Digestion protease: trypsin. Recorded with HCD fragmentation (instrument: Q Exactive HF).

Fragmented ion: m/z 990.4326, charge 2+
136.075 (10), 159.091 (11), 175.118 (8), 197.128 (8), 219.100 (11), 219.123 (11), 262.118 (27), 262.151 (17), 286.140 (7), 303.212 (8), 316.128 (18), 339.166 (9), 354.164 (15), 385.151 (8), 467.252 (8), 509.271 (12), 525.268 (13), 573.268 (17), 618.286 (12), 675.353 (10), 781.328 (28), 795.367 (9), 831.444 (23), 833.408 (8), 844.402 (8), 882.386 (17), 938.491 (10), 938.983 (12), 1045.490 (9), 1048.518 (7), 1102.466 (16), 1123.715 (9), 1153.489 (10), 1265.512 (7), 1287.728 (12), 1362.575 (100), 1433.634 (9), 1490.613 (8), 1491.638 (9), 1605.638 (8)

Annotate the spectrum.
y1 +R	175.118
y2 +S	262.151
y6	781.328
y7 +T	882.386
y9 +GY	1102.466
y10 +Y	1265.512
y11 +P	1362.575
y12 +A	1433.634
y13 +G	1490.613
y14 +D	1605.638
b2 +FN	262.118
b6	618.286
internal-LDG	286.140
Imm-Y	136.075

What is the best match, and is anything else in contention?
FNLDGAPYGYTPFC(+57.02)DSR
Est. probability: 0.99